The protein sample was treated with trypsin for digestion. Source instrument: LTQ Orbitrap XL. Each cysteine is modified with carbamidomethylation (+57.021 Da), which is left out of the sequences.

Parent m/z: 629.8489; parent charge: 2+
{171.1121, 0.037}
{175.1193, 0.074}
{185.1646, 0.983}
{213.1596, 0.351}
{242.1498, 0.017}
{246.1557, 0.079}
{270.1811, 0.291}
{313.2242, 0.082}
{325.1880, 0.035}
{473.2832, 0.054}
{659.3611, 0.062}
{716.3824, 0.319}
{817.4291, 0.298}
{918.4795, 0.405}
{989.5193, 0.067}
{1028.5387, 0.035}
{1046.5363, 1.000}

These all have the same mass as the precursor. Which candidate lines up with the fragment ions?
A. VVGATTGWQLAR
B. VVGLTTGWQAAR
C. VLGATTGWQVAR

C fits best. Series b and y, matched ions: 2 for A, 2 for B and 11 for C.

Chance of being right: 0.99
Ion assignments:
175.1193,y1
246.1557,y2
473.2832,y4
659.3611,y5
716.3824,y6
817.4291,y7
918.4795,y8
989.5193,y9
1046.5363,y10
213.1596,b2
270.1811,b3
185.1646,a2
171.1121,int LG
242.1498,int LGA